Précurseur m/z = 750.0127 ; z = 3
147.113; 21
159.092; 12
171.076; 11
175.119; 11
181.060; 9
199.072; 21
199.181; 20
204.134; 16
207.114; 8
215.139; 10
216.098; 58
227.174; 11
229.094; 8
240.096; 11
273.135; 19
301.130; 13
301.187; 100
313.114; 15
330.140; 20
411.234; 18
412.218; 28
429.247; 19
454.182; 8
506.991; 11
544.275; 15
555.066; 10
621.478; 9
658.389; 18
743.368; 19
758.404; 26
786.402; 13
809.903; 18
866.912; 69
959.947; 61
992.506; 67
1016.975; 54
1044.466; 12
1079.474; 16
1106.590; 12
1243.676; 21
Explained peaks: [(147.113, "y1"), (159.092, "Imm-W"), (199.072, "b2-17"), (204.134, "y2"), (215.139, "int(TI)"), (216.098, "b2"), (229.094, "int(NN)"), (273.135, "int(NW-28)"), (301.130, "int(NW)"), (301.187, "y3"), (313.114, "b3-17"), (330.140, "b3"), (411.234, "y4-18"), (412.218, "y4-17"), (429.247, "y4"), (544.275, "y5"), (743.368, "y14-18^2+"), (758.404, "y7"), (866.912, "y16^2+"), (959.947, "y17^2+"), (992.506, "y9"), (1016.975, "y18^2+")]
Suggested sequence: TNNWDNSSSHISFTIDQPGK
Estimated probability: 0.99
Next best: none
Chemical formula: C96H142N28O35
Theoretical neutral mass: 2247.0192 Da
Mass error: -1.3 ppm
Matched intensity: 75%
Bond coverage: 10 of 19
Observed mass: 2247.016 Da

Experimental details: Sample from Arabidopsis thaliana. GSrhino tag affinity purification on IgG magnetic beads from total protein extracts (some with DSP cross-linking or digitonin, or TAP), on-bead or in-solution Trypsin/Lys-C digestion, label-free LC-MS/MS on LTQ Orbitrap Velos or Q Exactive. The proteins had been digested by trypsin.